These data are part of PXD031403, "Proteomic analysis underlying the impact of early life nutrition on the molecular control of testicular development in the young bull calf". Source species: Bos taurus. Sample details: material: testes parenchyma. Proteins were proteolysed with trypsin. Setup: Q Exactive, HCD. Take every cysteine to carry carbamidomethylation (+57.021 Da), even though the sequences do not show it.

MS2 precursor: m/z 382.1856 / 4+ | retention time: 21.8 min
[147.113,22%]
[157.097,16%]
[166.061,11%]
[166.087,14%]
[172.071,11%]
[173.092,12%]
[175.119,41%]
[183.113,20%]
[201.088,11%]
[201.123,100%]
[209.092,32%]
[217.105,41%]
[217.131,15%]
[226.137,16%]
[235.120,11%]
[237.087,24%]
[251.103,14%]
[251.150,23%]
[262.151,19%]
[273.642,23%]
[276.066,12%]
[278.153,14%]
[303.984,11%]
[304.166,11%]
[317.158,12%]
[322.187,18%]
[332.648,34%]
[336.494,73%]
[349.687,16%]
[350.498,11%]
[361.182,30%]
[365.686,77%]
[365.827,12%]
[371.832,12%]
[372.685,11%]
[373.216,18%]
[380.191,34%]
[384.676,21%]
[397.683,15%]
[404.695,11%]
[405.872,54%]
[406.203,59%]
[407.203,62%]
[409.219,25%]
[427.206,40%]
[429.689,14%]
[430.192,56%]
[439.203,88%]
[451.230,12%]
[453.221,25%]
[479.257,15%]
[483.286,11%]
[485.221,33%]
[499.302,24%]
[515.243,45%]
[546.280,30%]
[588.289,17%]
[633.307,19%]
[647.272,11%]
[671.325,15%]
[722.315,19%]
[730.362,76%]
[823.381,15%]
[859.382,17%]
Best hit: DLEAKPHM[+15.9949]HEFR, 0.90
Calculated monoisotopic mass: 1524.7143 Da
Mass error: -0.7 ppm
Matched intensity: 15%
Backbone bonds with an ion: 5 of 11
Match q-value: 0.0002
From protein: procollagen-proline 3-dioxygenase (P3H1, A4FUY3)
Position in protein: 199-210
Ion assignments: 175.119: y1 | 322.187: y2 | 451.230: y3 | 588.289: y4 | 485.221: y7++ | 671.325: y5-CH4SO | 453.221: y7-CH4SO++ | 201.123: a2
Looks chimeric with: NGVM[+15.9949]PSHFSR, 3+, precursor 383.18. Ions: 172.071: b2 | 262.151: y2 | 409.219: y3 | 546.280: y4 | 633.307: y5 | 730.362: y6